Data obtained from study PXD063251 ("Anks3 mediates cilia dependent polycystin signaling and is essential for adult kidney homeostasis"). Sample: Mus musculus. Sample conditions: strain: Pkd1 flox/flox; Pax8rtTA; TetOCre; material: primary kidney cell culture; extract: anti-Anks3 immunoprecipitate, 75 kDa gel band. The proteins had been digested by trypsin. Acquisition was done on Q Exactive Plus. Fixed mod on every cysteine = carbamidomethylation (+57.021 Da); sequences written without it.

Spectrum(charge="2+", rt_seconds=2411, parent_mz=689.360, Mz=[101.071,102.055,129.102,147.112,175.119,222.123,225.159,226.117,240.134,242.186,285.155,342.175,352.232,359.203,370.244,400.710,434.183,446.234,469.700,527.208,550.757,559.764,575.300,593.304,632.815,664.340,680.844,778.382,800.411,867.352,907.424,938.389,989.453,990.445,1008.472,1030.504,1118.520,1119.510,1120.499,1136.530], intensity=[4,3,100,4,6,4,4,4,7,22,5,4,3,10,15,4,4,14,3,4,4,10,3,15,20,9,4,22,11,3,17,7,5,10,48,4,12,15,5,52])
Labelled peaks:
101.071: immonium Q
102.055: immonium E
175.119: y1
225.159: b2-NH3
242.186: b2
342.175: y3-NH3
352.232: b3-H2O
359.203: y3
370.244: b3
446.234: y4
559.764: y10-H2O(2+)
593.304: y5
632.815: y11(2+)
664.340: y6
680.844: prec-NH3(2+)
778.382: y7
907.424: y8
1008.472: y9
1118.520: y10-H2O
1119.510: y10-NH3
1136.530: y10
Leading candidate: LKQTENAFSPSR
Reliability: 0.99
Molecular formula: C59H96N18O20
Theoretical neutral mass: 1376.7048 Da
Share of listed intensity explained: 62%
Bond coverage: 10 of 11
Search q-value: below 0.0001
Source protein: Caldesmon 1 (Cald1, E9QA16)
Residues: 246-257
Looks chimeric with: KGHEENGDAVTEPQVAEEK (3+, m/z 689.66): y1 147.112, y5 575.300, y7 800.411, b8 867.352, b9 938.389, y9 1030.504